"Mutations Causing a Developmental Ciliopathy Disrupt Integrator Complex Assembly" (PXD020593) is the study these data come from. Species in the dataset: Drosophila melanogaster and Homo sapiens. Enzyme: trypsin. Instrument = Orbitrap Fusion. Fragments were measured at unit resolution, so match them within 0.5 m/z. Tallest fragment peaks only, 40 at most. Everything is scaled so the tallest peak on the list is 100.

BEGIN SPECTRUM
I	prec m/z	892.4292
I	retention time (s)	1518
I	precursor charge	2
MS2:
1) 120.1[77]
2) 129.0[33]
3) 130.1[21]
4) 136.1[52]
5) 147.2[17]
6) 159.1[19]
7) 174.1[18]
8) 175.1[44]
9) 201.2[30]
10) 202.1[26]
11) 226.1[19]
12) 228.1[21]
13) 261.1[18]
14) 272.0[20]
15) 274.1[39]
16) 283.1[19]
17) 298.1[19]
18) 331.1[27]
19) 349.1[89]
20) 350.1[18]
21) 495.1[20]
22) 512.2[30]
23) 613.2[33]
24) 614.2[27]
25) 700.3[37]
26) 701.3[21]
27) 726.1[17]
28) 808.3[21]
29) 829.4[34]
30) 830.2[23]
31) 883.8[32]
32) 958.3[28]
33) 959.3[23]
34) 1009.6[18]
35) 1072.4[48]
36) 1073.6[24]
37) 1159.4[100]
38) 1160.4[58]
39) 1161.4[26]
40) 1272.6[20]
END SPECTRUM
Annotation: 175.1 = y1 +R; 274.1 = y2 +V; 613.2 = y5 +PLE; 700.3 = y6 +S; 829.4 = y7 +E; 958.3 = y8 +E; 1072.4 = y9 +N; 1159.4 = y10 +S; 1272.6 = y11 +L; 349.1 = b3 +NSF; 512.2 = b4 +Y; 331.1 = b3-H2O; 495.1 = b4-NH3; 808.3 = b7-H2O; 174.1 = a2; 120.1 = imm F; 136.1 = imm Y; 350.1 = b3 13C; 701.3 = y6 13C; 830.2 = y7 13C; 1073.6 = y9 13C; 1160.4 = y10 13C
Call: NSFYLSNEESPLEVR (very high)
Chemical formula: C78H118N20O28
Share of listed intensity explained: 68%
Cleavages seen: 10 of 14
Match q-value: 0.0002
Taxon: Drosophila melanogaster
Precursor neutral mass: 1782.844 Da